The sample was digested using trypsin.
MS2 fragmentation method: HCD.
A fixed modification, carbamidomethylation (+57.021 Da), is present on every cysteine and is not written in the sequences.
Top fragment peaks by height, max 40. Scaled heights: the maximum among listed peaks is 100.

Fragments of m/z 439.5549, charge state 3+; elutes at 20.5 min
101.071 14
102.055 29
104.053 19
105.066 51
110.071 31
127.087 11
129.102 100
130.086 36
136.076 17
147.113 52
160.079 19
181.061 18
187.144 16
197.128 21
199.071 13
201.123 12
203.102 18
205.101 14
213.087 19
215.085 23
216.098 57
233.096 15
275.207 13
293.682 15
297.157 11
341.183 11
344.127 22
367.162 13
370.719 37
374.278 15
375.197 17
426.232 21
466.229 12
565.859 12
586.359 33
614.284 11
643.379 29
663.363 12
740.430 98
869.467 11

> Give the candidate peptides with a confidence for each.
SQMTEPGPDVKK
Certainty: 0.99
Could also be: none close

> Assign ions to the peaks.
imm Q 101.071
imm E 102.055
imm M 104.053
y1-18 129.102
y1-17 130.086
y1 147.113
b2-17 199.071
internal MT-28 205.101
internal PD 213.087
internal MT-18 215.085
b2 216.098
internal MT 233.096
y2 275.207
y5^2 293.682
internal PGPD 367.162
y7^2 370.719
y3 374.278
y8-18^2 426.232
internal PGPDV 466.229
y5 586.359
y6 643.379
y7 740.430
y8 869.467

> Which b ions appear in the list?
b2.

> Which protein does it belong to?
Protein IMPACT (IMPACT, Q9P2X3), residues 117 to 128.

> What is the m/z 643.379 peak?
m/z: 643.379 | Ion: y6 | Description: the last 6 residues (GPDVKK), charge 1+

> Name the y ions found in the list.
y1, y2, y3, y5, y6, y7 and y8.